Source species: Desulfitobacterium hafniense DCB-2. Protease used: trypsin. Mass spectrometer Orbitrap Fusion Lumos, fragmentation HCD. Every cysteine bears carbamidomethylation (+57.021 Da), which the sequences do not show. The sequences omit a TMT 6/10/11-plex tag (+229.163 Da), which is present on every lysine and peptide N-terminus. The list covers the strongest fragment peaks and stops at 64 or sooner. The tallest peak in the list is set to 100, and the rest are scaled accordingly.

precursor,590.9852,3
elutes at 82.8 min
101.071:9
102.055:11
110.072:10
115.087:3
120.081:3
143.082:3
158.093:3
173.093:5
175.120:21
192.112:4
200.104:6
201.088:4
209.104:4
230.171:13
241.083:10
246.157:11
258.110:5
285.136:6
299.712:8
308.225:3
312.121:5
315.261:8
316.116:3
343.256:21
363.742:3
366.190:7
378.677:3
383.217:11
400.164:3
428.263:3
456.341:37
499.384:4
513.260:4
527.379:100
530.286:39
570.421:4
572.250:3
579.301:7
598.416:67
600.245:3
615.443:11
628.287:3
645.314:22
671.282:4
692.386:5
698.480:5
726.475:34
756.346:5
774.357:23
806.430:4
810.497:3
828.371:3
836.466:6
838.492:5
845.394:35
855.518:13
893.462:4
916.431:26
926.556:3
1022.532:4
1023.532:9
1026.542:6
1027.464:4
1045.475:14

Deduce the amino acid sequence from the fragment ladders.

Taking the precursor at m/z 590.9852 with its charge of 3+, we get a neutral mass of 1769.934 Da.

y series, C-terminal residue first, counted from water plus a proton (19.018):
y1 175.120: +156.102 = R
y2 246.157: +71.037 = A
y3 383.217: +137.060 = H
y4 530.286: +147.069 = F
y5 645.314: +115.028 = D
y6 774.357: +129.043 = E
y7 845.394: +71.037 = A
y8 916.431: +71.037 = A
y9 1045.475: +129.044 = E
Subtracting the last y ion from MH+: 725.47 = a gap (residues unknown)

b ladder, starting at 1.007 for a proton, read from the N-terminus:
b1 343.256: +342.249 = L/I with the terminal +229.16
b2 456.341: +113.085 = L/I
b3 527.379: +71.038 = A
b4 598.416: +71.037 = A
b5 726.475: +128.059 = Q
b6 855.518: +129.043 = E
b7 926.556: +71.038 = A

Result: ILAAQEAAEDFHAR, 1769.926 Da (calculated). The masses do not tell L from I, so that choice is not read from the ladders.

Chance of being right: 99%
Matched peaks: 175.120 -> y1+ | 246.157 -> y2+ | 383.217 -> y3+ | 192.112 -> y3++ | 530.286 -> y4+ | 645.314 -> y5+ | 774.357 -> y6+ | 845.394 -> y7+ | 916.431 -> y8+ | 1045.475 -> y9+ | 343.256 -> b1+ | 456.341 -> b2+ | 527.379 -> b3+ | 598.416 -> b4+ | 726.475 -> b5+ | 855.518 -> b6+ | 926.556 -> b7+ | 158.093 -> y1-NH3+ | 366.190 -> y3-NH3+ | 513.260 -> y4-NH3+ | 628.287 -> y5-NH3+ | 756.346 -> y6-H2O+ | 378.677 -> y6-H2O++ | 828.371 -> y7-NH3+ | 1027.464 -> y9-H2O+ | 838.492 -> b6-NH3+ | 315.261 -> a1+ | 499.384 -> a3+ | 570.421 -> a4+ | 698.480 -> a5+ | 115.087 -> int. AA-CO | 143.082 -> int. AA | 173.093 -> int. EA-CO | 200.104 -> int. AQ | 201.088 -> int. EA | 209.104 -> int. HA | 258.110 -> int. QE | 285.136 -> int. FH | 316.116 -> int. AED | 400.164 -> int. DFH | 101.071 -> Imm-Q | 102.055 -> Imm-E | 110.072 -> Imm-H | 120.081 -> Imm-F | 230.171 -> whole tag